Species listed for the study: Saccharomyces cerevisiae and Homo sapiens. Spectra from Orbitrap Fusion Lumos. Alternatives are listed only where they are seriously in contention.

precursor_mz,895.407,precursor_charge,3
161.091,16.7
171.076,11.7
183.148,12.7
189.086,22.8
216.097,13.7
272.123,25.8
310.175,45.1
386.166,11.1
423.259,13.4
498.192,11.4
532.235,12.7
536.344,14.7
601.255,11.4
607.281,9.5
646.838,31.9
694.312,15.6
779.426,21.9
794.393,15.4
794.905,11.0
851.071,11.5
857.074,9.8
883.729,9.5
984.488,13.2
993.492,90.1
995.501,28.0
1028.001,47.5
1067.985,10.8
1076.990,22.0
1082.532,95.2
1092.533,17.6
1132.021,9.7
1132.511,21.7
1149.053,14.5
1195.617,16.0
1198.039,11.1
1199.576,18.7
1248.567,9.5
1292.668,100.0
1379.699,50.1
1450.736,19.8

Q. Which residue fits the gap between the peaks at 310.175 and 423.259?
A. A difference of 113.084 is observed; it matches leucine or isoleucine (L/I), residue mass 113.084.

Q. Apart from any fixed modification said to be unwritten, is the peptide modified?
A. Reportable modification: yes; phosphorylation on S6.

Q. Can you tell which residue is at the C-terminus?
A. It is lysine (K).

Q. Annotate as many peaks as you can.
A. 161.09 a2 | 171.08 b2-H2O | 189.09 b2 | 216.10 int. TN | 272.12 b3-H2O | 310.18 y2 | 386.17 b4-H2O | 423.26 y3 | 532.24 b5 | 536.34 y4 | 601.26 b6-H3PO4 | 607.28 int. PVSDHA | 646.84 y11(2+) | 779.43 y6 | 984.49 y18-H2O(2+) | 993.49 y18(2+) | 995.50 y8 | 1028.00 y19-H3PO4(2+) | 1067.99 y19-H2O(2+) | 1076.99 y19(2+) | 1082.53 y9 | 1132.02 y20-H2O(2+) | 1132.51 y20-NH3(2+) | 1149.05 y21-H3PO4(2+) | 1195.62 y10 | 1198.04 y21(2+) | 1199.58 y22-H3PO4(2+) | 1248.57 y22(2+) | 1292.67 y11 | 1379.70 y12 | 1450.74 y13

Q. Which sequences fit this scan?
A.
  STTNQS(+79.97)PVSDHASPISTDQDLIYK (prob. 90%)
  STTNQSPVS(+79.97)DHASPISTDQDLIYK (prob. 10%)
Localization is not certain.

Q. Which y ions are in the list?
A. y2, y3, y4, y6, y8, y9, y10, y11, y12, y13, y18, y19, y21 and y22.

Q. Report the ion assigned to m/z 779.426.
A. m/z 779.426: y6, the last 6 residues (QDLIYK), charge 1+.